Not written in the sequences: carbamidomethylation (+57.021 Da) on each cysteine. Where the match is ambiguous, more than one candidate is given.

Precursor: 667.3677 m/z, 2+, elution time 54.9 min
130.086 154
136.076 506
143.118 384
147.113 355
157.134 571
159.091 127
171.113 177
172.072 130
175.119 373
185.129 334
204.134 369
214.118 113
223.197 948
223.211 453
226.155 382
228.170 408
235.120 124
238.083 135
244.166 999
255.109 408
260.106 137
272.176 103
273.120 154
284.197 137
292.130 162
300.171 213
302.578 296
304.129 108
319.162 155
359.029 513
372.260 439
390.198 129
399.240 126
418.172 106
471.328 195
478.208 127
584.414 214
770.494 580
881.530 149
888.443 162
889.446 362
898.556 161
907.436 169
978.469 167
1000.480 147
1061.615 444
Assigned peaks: y1 = 147.113 | y2 = 244.166 | y3 = 372.260 | y4 = 471.328 | y5 = 584.414 | y6 = 770.494 | y7 = 898.556 | y8 = 1061.615 | b2 = 172.072 | b3 = 273.120 | y1-NH3 = 130.086 | y2-H2O = 226.155 | y5-NH3^2+ = 284.197 | y7-NH3 = 881.530 | b3-H2O = 255.109 | b4-H2O = 418.172 | int(VK) = 228.170 | int(WI-CO) = 272.176 | int(YQ) = 292.130 | int(WI) = 300.171 | int(WIV) = 399.240 | int(YQW) = 478.208 | immonium Y = 136.076 | immonium W = 159.091
Matches:
* NGTYQWIVKPK: very strong
Modifications: none
Precursor mass error: +1.4 ppm
Explained intensity: 52%
Backbone bonds with an ion: 9 of 10
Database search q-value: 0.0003
From protein: inositol-3-phosphate synthase (KK1_020012, A0A151U8Z6)
Location: 37-47
Neutral mass: 1332.721 Da
Order taken from the database: N1-G2

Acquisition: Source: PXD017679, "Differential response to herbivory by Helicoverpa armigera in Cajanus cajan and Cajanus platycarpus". Sample origin: Cajanus cajan. The sample: material: leaf. The digestion used trypsin. The instrument used was Q Exactive HF.